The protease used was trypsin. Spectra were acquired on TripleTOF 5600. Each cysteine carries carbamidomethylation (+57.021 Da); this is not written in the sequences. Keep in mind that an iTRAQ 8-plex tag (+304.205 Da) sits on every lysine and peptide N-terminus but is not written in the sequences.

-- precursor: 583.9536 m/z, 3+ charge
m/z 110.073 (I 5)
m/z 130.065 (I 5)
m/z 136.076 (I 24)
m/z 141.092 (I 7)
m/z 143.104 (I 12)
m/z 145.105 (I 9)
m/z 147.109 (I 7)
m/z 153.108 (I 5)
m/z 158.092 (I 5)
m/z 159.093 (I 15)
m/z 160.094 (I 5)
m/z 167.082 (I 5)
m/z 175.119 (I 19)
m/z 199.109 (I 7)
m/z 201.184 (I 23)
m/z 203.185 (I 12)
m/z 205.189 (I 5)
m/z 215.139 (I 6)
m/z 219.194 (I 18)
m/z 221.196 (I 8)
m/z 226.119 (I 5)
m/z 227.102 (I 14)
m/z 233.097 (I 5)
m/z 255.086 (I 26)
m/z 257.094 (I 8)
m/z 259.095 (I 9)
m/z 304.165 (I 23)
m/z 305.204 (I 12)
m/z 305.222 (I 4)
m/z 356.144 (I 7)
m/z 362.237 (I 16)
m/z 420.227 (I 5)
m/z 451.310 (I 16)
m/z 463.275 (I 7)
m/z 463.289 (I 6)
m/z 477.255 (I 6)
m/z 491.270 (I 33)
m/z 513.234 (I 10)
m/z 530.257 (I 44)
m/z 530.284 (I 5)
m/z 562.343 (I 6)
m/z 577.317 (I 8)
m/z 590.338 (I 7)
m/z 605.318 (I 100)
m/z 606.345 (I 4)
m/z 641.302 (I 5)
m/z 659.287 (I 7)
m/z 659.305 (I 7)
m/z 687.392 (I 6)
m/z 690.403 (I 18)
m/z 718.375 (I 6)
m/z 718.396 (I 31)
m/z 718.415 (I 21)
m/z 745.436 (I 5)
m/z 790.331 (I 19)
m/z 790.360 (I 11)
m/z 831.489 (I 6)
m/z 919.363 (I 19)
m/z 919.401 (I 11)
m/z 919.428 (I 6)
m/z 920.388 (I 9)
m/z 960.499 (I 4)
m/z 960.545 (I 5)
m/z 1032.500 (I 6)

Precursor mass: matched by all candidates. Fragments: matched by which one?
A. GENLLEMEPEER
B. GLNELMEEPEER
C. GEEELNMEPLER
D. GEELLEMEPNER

It is A, GENLLEMEPEER.

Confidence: 99%
Interpreted peaks: 175.119 -> y1; 304.165 -> y2; 530.257 -> y4; 659.305 -> y5; 790.331 -> y6; 919.401 -> y7; 362.237 -> b1; 491.270 -> b2; 605.318 -> b3; 718.396 -> b4; 831.489 -> b5; 960.545 -> b6; 158.092 -> y1-NH3; 513.234 -> y4-NH3; 641.302 -> y5-H2O; 463.275 -> a2; 577.317 -> a3; 199.109 -> int EP-CO; 227.102 -> int EP; 259.095 -> int EE; 356.144 -> int EPE